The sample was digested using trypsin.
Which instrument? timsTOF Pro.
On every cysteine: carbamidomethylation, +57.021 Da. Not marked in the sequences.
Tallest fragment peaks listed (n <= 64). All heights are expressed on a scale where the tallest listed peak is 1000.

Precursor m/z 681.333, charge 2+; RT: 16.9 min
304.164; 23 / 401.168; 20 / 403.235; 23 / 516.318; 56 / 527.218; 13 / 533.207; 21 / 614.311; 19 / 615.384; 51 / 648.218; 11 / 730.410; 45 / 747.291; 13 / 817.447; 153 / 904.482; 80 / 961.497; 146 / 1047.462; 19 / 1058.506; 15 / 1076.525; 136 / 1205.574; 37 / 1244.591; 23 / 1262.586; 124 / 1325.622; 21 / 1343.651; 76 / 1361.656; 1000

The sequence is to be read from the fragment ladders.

The precursor's neutral mass is 1360.651 Da, given m/z 681.333 and charge 2+.

Reading the y ions from the C-terminus, with water plus a proton (19.018) as the start:
y2 304.164: +285.146 = a gap that could be E + R, or V + W
y3 403.235: +99.071 = V
y4 516.318: +113.083 = L/I
y5 615.384: +99.066 = V
y6 730.410: +115.026 = D
y7 817.447: +87.037 = S
y8 904.482: +87.035 = S
y9 961.497: +57.015 = G
y10 1076.525: +115.028 = D
y11 1205.574: +129.049 = E
y12 1262.586: +57.012 = G
Going from the last y ion to the whole peptide (MH+): 99.07 = V

For the b series, read from the N-terminus and start from a proton (1.007):
b? 401.168: +400.161 = residues left unassigned
b? 747.291: +346.123 = a gap that could be C(+57.02) + W
b? 1058.506: +311.215 = residues left unassigned
Subtracting water and the last b ion from MH+: 285.14 = a gap that could be E + R, or V + W

That gives VGEDGSSDVLV[285.146 Da]; these steps do not settle the rest. Any L could be I.

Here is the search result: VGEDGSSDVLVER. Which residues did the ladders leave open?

285.146 Da is ER, whose residues add up to 285.144.
Total: 1360.647 Da calculated, 1360.651 Da from the precursor.

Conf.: 99%
Labelled peaks:
1361.656: precursor
817.447: y(7)
961.497: y(9)
1076.525: y(10)
1262.586: y(12)
904.482: y(8)
516.318: y(4)
615.384: y(5)
730.410: y(6)
1205.574: y(11)
304.164: y(2)
1244.591: y(12)-H2O
403.235: y(3)
401.168: b(4)
1058.506: b(11)
527.218: b(6)-H2O
747.291: b(8)